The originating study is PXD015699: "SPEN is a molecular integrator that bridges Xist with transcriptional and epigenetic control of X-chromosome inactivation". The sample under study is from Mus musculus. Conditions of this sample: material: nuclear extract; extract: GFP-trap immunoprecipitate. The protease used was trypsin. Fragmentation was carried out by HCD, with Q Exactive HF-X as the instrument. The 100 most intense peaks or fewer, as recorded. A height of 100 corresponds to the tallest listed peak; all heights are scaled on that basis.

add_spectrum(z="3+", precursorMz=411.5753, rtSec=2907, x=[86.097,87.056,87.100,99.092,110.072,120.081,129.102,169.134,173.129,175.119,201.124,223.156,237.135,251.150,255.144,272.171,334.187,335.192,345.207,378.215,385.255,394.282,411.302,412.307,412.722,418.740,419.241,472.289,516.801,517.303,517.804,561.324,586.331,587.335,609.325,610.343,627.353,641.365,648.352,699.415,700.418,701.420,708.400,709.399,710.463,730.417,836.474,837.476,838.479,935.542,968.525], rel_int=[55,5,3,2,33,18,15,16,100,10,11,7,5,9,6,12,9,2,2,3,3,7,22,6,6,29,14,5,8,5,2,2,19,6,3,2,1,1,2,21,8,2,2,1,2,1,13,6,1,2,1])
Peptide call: SIPVHLNSLPR (prob. 99%)
Elemental formula: C55H93N17O15; Calculated mass: 1231.7037 Da; Share of listed intensity explained: 78%; Bond coverage: 9 of 10; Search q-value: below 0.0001; Precursor neutral mass: 1231.704 Da
What each peak is:
ion	m/z
immonium L/I	86.097
immonium N	87.056
immonium L/I isotope	87.100
immonium H	110.072
a2	173.129
y1	175.119
b2	201.124
internal HL-CO	223.156
internal VH	237.135
internal HL	251.150
y2-NH3	255.144
y2	272.171
internal PVH	334.187
internal PVH isotope	335.192
y3	385.255
y7^2	418.740
y7^2 isotope	419.241
y4	472.289
y9^2	516.801
y9^2 isotope	517.303
y9^2 2nd isotope	517.804
y5	586.331
y5 isotope	587.335
y6	699.415
y6 isotope	700.418
y6 2nd isotope	701.420
y7	836.474
y7 isotope	837.476
y7 2nd isotope	838.479
y8	935.542